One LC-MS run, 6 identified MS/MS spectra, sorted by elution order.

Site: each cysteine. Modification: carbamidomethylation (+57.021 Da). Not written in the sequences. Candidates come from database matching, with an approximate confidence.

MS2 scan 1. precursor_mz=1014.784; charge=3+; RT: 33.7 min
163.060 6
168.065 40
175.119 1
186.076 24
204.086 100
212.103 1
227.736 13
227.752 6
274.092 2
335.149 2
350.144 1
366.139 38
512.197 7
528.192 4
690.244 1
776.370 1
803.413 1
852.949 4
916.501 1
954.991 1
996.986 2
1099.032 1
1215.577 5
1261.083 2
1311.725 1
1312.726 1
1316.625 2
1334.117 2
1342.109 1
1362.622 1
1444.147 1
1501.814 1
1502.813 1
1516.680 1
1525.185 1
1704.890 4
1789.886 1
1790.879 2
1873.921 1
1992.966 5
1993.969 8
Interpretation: VLNSTAISLQWNR with an N-glycan of about 1541 Da, composition not settled
Chance of being right: 90%
Explained peaks: 168.065 HexNAc-2H2O oxonium | 175.119 y1 | 186.076 HexNAc-H2O oxonium | 204.086 HexNAc oxonium | 366.139 HexHexNAc oxonium | 528.192 Hex2HexNAc oxonium | 803.413 y6 | 852.949 Y1(2+) | 916.501 y7 | 1501.814 Y0 | 1502.813 Y0+i | 1704.890 Y1

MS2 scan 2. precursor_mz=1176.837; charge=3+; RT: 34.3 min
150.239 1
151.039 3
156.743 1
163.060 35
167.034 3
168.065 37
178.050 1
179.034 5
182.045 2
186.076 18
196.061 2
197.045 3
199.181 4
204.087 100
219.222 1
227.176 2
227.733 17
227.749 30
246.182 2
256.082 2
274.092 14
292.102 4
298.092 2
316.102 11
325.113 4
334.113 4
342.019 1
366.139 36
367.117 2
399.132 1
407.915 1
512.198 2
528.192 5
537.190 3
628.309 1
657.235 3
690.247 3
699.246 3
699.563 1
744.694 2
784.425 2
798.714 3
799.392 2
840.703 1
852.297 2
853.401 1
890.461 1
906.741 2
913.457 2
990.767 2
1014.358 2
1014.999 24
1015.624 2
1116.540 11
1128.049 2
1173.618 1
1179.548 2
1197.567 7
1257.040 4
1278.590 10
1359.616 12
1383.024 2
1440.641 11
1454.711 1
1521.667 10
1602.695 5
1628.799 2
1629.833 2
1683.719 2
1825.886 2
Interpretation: LLFFDNYEHNTSVVK carrying about 1703 Da of N-glycan of unsettled composition
Chance of being right: 90%
Explained peaks: 168.065 HexNAc-2H2O oxonium | 186.076 HexNAc-H2O oxonium | 199.181 a2 | 204.087 HexNAc oxonium | 227.176 b2 | 246.182 y2 | 366.139 HexHexNAc oxonium | 528.192 Hex2HexNAc oxonium | 744.694 Y2(3+) | 784.425 y7 | 798.714 Y3(3+) | 906.741 Y5(3+) | 1014.999 Y1(2+) | 1116.540 Y2(2+) | 1179.548 b9 | 1197.567 Y3(2+) | 1278.590 Y4(2+) | 1359.616 Y5(2+)

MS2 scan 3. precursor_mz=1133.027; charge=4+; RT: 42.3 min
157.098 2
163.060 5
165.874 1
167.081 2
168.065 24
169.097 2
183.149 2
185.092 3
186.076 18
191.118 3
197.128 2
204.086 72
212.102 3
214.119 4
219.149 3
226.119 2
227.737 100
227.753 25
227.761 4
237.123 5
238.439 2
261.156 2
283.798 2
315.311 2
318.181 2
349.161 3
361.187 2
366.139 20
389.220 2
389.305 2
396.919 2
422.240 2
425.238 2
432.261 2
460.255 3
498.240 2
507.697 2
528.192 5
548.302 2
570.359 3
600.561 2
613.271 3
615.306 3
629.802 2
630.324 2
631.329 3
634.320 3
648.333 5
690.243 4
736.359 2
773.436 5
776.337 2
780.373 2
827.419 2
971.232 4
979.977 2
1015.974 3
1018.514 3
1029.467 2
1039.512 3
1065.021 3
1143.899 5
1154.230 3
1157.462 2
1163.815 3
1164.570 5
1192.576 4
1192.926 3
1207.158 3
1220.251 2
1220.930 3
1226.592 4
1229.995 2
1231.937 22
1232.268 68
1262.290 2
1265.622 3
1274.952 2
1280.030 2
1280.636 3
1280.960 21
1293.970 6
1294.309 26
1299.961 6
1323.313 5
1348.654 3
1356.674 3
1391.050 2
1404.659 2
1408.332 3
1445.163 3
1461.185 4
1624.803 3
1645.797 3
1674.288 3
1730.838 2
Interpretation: TYPNHYTLVTGLFAENHGIVANDMFDPVLN[Glycan:HexNAc2Hex3Fuc1]K
Chance of being right: 90%
Intensity explained: 43%
Explained peaks: 168.065 HexNAc-2H2O oxonium | 186.076 HexNAc-H2O oxonium | 204.086 HexNAc oxonium | 237.123 a2 | 261.156 y2 | 318.181 int(GLF) | 349.161 int(PNH) | 366.139 HexHexNAc oxonium | 389.220 int(GLFA) | 425.238 int(DPVL) | 528.192 Hex2HexNAc oxonium | 570.359 y5 | 613.271 b5 | 615.306 b11-H2O(2+) | 776.337 b6 | 979.977 b17(2+) | 1065.021 b19(2+) | 1192.576 y10 | 1231.937 Y1(3+) | 1232.268 Y1(3+)+i | 1280.636 Y1+Fuc(3+) | 1461.185 b26(2+)

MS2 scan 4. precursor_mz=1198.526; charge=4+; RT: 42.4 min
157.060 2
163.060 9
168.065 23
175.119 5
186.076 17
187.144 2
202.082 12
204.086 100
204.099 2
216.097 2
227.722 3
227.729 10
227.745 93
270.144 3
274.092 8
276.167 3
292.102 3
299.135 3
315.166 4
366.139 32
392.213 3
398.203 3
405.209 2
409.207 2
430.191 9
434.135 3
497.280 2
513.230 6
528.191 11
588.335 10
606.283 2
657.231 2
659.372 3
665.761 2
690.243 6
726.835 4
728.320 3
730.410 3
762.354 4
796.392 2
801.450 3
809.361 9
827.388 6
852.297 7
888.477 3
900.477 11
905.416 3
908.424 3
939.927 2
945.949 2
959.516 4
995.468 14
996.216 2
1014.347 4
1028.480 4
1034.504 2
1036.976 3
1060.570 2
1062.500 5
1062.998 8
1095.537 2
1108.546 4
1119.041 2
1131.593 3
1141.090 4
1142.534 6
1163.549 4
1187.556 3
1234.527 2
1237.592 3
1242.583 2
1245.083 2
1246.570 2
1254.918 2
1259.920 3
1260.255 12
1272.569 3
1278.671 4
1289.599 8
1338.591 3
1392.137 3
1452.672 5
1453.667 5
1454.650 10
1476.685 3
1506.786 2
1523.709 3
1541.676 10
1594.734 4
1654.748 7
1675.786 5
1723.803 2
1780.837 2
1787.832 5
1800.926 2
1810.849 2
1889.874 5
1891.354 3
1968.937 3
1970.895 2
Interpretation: SNLDPSNVDSLFYAAQSSQVLSGCEISVSNETR carrying about 1216 Da of N-glycan of unsettled composition
Chance of being right: 90%
Explained peaks: 168.065 HexNAc-2H2O oxonium | 175.119 y1 | 186.076 HexNAc-H2O oxonium | 202.082 b2 | 204.086 HexNAc oxonium | 216.097 int(QS) | 276.167 y2 | 299.135 int(PSN) | 315.166 b3 | 366.139 HexHexNAc oxonium | 398.203 int(PSNV) | 405.209 y3 | 430.191 b4 | 434.135 int(SGCE) | 513.230 int(PSNVD) | 528.191 Hex2HexNAc oxonium | 606.283 y5 | 728.320 b7 | 827.388 b8 | 1034.504 y9 | 1142.534 b11 | 1234.527 y11-NH3 | 1259.920 Y1(3+) | 1260.255 Y1(3+)+i | 1272.569 b12-NH3 | 1289.599 b12 | 1338.591 y12 | 1452.672 b13 | 1453.667 b13+i | 1523.709 b14 | 1594.734 b15 | 1787.832 Y0(2+)

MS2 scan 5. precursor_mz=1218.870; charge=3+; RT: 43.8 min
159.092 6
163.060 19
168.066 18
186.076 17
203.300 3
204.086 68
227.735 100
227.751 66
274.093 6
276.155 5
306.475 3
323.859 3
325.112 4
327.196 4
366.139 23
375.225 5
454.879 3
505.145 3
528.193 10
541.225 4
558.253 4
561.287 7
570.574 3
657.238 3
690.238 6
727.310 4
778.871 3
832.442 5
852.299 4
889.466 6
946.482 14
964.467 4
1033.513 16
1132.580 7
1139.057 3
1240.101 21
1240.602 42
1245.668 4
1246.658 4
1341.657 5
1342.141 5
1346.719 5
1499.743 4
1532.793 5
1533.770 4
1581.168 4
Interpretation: N[Glycan:HexNAc2Hex6]ATEAAWWTLVSGGSALDAVEK
Chance of being right: 90%
Intensity explained: 53%
Explained peaks: 159.092 imm W | 168.066 HexNAc-2H2O oxonium | 186.076 HexNAc-H2O oxonium | 204.086 HexNAc oxonium | 276.155 y2 | 366.139 HexHexNAc oxonium | 375.225 y3 | 528.193 Hex2HexNAc oxonium | 541.225 b6-NH3 | 558.253 b6 | 561.287 y5 | 727.310 b7-NH3 | 832.442 y8 | 889.466 y9 | 946.482 y10 | 1033.513 y11 | 1132.580 y12 | 1240.101 Y1(2+) | 1240.602 Y1(2+)+i | 1245.668 y13 | 1341.657 Y2(2+) | 1346.719 y14 | 1532.793 y15

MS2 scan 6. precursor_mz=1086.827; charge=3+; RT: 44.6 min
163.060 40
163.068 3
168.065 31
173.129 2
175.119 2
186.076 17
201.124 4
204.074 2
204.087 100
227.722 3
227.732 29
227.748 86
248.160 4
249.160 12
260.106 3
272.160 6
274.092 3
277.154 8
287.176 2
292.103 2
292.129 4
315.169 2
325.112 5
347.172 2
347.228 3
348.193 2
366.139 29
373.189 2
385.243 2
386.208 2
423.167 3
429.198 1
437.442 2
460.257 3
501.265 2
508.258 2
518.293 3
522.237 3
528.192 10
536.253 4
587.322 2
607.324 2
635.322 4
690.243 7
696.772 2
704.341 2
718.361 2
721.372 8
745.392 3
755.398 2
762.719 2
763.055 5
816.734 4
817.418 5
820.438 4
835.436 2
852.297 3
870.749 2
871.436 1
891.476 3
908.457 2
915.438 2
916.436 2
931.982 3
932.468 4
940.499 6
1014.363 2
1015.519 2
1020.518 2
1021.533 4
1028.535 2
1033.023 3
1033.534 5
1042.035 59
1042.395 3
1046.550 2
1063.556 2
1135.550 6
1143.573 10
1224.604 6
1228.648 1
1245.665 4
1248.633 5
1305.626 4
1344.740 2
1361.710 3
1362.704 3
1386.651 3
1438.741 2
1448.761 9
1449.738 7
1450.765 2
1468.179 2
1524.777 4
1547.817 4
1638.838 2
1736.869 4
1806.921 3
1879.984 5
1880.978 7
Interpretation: IYAGMVSLLDEAVGNVTK plus an N-glycan near 1378 Da; its composition is open
Chance of being right: 90%
Explained peaks: 168.065 HexNAc-2H2O oxonium | 173.129 int(SL-CO) | 186.076 HexNAc-H2O oxonium | 201.124 int(SL) | 204.087 HexNAc oxonium | 248.160 y2 | 249.160 a2 | 260.106 int(AGM) | 277.154 b2 | 292.129 int(YAG) | 315.169 int(NVT) | 347.228 y3 | 348.193 b3 | 366.139 HexHexNAc oxonium | 423.167 int(YAGM) | 429.198 int(LDEA) | 501.265 y5-NH3 | 508.258 a5 | 518.293 y5 | 528.192 Hex2HexNAc oxonium | 536.253 b5 | 607.324 a6 | 635.322 b6 | 704.341 b7-H2O | 762.719 Y2(3+) | 763.055 Y2(3+)+i | 816.734 Y3(3+) | 835.436 b8 | 870.749 Y4(3+) | 915.438 y9-NH3 | 916.436 y9-NH3+i | 932.468 y9 | 940.499 Y0(2+) | 1028.535 y10-NH3 | 1042.035 Y1(2+) | 1063.556 b10 | 1143.573 Y2(2+) | 1224.604 Y3(2+) | 1228.648 y12-NH3 | 1245.665 y12 | 1305.626 Y4(2+) | 1344.740 y13 | 1362.704 b13 | 1386.651 Y5(2+) | 1879.984 Y0 | 1880.978 Y0+i

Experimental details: Cleaved with trypsin. The data were collected using HCD fragmentation.